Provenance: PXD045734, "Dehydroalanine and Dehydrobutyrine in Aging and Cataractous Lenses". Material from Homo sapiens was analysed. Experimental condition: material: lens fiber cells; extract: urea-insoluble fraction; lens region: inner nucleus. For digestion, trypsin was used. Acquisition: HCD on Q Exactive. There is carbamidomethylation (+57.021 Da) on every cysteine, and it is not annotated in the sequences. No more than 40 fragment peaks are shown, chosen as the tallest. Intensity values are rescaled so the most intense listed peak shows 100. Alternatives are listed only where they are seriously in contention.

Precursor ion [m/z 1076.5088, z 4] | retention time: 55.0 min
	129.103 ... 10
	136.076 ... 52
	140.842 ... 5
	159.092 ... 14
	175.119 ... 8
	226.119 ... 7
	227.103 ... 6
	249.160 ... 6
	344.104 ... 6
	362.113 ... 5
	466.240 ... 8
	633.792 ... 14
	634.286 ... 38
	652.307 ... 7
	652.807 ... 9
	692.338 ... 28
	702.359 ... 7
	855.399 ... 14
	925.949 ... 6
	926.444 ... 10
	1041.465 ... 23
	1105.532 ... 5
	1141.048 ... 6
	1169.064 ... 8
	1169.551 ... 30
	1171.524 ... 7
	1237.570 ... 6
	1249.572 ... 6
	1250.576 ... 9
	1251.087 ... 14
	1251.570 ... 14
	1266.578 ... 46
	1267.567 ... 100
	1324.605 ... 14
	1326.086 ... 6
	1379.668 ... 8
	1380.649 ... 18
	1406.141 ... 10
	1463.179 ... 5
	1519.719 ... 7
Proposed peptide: CNSIKVEGGTWAVYERPN[+0.9840]FAGYM[+15.9949]YILPQGEYPEYQR (moderate)
Neutral mass: 4302.006 Da
Explained peaks:
  136.076 Y immonium
  159.092 W immonium
  175.119 y1
  226.119 int. PQ
  227.103 int. PE
  344.104 b3-18
  362.113 b3
  466.240 y3
  633.792 y10^2
  652.307 b12^2
  652.807 b12^2 M+1
  692.338 y5
  702.359 b6
  855.399 y6
  925.949 b16^2
  926.444 b16^2 M+1
  1041.465 y8
  1105.532 b19^2
  1141.048 b20^2
  1169.551 b21^2
  1251.087 b22^2
  1266.578 y10
  1324.605 b23^2
  1379.668 y11
  1406.141 b24^2